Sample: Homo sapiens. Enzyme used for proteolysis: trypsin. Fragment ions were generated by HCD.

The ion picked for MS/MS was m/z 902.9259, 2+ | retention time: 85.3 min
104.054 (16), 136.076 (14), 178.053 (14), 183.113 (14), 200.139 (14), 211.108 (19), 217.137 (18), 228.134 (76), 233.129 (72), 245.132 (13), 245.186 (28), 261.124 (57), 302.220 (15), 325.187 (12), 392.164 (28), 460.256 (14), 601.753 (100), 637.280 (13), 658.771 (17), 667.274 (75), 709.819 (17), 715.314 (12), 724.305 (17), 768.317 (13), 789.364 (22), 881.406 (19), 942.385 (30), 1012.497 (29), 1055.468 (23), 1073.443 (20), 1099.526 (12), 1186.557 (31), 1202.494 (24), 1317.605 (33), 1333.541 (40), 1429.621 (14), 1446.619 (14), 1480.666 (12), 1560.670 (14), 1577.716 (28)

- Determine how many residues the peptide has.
  Number of residues: 15.

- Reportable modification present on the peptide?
  Yes, namely carbamidomethylation on C9.

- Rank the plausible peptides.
  INPYMSSPC(+57.02)HIEMIL
ID confidence: 99%

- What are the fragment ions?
  245.186 [y2]; 1012.497 [y8]; 1099.526 [y9]; 1186.557 [y10]; 1317.605 [y11]; 1480.666 [y12]; 1577.716 [y13]; 789.364 [y13^2]; 228.134 [b2]; 325.187 [b3]; 1429.621 [b12]; 715.314 [b12^2]; 1560.670 [b13]; 211.108 [b2-NH3]; 200.139 [a2]; 392.164 [int(PYM)]; 637.280 [int(PC(+57.02)HIE)]; 768.317 [int(PC(+57.02)HIEM)]; 104.054 [imm. M]; 136.076 [imm. Y]

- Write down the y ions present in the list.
  y2, y8, y9, y10, y11, y12 and y13.

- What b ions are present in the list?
  b2, b3, b12 and b13.